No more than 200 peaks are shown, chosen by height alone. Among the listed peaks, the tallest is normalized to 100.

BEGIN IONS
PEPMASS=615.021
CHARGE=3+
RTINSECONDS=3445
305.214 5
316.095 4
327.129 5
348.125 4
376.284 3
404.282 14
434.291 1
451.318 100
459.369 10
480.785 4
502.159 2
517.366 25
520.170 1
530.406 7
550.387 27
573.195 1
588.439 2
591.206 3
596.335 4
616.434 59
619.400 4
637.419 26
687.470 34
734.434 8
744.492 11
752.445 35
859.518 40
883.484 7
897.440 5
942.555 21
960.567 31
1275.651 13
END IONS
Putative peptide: [+304.2071]-VLVAGDTMDSVK[+304.2071]
Reliability: confident, 99%
Matched intensity: 78%
Bond coverage: 10 of 11
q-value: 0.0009
Source protein: AP-2 complex subunit alpha-2 (AP2A2, O94973)
Location: 154-165
Precursor neutral mass: 1842.041 Da
Annotation:
ion	m/z
y1	451.32
y2	550.39
y3	637.42
y4	752.45
y5	883.48
b1	404.28
b2	517.37
b4	687.47
b5	744.49
b6	859.52
b7	960.57
y1-NH3	434.29
y4-H2O	734.43
b7-H2O	942.56
b10-H2O	1275.65
a1	376.28
a3	588.44
tag ion	305.21

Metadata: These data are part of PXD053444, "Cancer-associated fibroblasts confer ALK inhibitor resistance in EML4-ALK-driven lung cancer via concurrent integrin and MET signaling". The biological material was derived from Homo sapiens. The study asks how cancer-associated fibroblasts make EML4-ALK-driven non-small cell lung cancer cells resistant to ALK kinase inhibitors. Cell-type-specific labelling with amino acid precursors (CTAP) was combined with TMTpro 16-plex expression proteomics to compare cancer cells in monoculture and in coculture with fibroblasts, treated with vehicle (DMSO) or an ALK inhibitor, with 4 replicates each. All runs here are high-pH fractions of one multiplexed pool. Digestion: trypsin. The experiment used Q Exactive as its mass spectrometer.